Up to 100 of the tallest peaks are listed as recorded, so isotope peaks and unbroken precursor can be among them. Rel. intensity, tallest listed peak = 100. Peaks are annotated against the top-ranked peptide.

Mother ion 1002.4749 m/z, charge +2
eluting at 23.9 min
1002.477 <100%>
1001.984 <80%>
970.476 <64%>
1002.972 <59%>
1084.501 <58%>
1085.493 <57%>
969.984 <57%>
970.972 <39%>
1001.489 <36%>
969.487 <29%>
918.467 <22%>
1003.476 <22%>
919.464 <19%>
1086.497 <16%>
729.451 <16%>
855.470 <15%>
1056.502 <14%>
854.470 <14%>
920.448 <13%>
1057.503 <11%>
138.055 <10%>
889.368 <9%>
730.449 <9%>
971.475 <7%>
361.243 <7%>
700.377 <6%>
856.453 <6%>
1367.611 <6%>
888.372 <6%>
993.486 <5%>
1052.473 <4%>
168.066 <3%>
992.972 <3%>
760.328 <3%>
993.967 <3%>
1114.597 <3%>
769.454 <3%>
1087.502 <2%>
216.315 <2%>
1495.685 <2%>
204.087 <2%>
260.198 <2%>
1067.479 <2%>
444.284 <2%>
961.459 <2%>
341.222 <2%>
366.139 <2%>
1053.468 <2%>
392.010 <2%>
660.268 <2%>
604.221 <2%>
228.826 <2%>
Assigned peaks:
m/z 260.198: y2 +LK
m/z 361.243: y3 +T
m/z 700.377: y12^2+
m/z 604.221: b6
m/z 760.328: b7 +R
m/z 888.372: b8 +Q
m/z 1084.501: b10 +PV
m/z 1367.611: b13 +PGQ[+0.9840]
m/z 1495.685: b14 +Q
m/z 444.284: y4-64
m/z 1067.479: b10-17
m/z 1056.502: a10
m/z 969.984: precursor-64^2+
m/z 992.972: precursor-18^2+
m/z 1001.984: precursor^2+
m/z 660.268: int. PGQ[+0.9840]QM[+15.9949]T
m/z 889.368: b8 M+1
m/z 1002.477: precursor^2+ M+1
m/z 1002.972: precursor^2+ M+2
m/z 1003.476: precursor^2+ M+3
m/z 1057.503: a10 M+1
Putative peptide: SGQSEDRQPVPGQ[+0.9840]QM[+15.9949]TLK via the M+1 peak
Confidence: low
Close rivals: SGQSEDRQPVPGQ[+0.9840]Q[+0.9840]M[+15.9949]TLK, very low
Taxon: Homo sapiens | Measured neutral mass: 2002.935 Da (M+1 peak)

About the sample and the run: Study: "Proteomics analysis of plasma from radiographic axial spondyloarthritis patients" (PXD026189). The sample was sourced from Homo sapiens. The sample: material: depleted plasma; treatment: adalimumab; clinical group: axial spondyloarthritis, non-responder. The protein sample was treated with trypsin for digestion. For these measurements the instrument was Q Exactive HF.